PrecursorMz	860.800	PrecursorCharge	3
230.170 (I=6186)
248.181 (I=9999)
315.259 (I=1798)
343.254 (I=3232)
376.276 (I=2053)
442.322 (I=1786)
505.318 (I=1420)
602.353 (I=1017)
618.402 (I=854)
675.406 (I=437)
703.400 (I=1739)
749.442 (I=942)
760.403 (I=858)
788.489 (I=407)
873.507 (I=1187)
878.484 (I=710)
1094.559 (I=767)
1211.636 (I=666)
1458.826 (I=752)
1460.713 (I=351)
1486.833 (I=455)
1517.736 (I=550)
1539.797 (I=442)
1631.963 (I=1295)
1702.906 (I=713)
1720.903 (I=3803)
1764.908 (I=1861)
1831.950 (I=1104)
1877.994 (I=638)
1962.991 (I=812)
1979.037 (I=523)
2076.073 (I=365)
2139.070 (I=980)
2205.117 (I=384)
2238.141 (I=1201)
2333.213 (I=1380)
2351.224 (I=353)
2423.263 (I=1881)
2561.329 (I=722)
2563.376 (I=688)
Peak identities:
ion	m/z
y1	376.28
y2	505.32
y3	618.40
y4	749.44
y5	878.48
y7	1094.56
b12	1486.83
b14	1702.91
b15	1831.95
b16	1962.99
b17	2076.07
b18	2205.12
y11-H2O	1460.71
y12-H2O	1517.74
a12	1458.83
whole tag	230.17
Candidate sequences:
1. TK[+229.1629]IVC[+57.0215]TIGPASESEEMIEK[+229.1629]	weak, 55%
2. other	weak, 45%

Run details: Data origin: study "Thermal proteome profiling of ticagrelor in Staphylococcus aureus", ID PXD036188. Organism of origin: Staphylococcus aureus. Recorded for this sample: tmt mix: ticagrelor doses and temperatures (2D thermal proteome profiling). Proteolytic enzyme: trypsin. Acquisition was done on Q Exactive.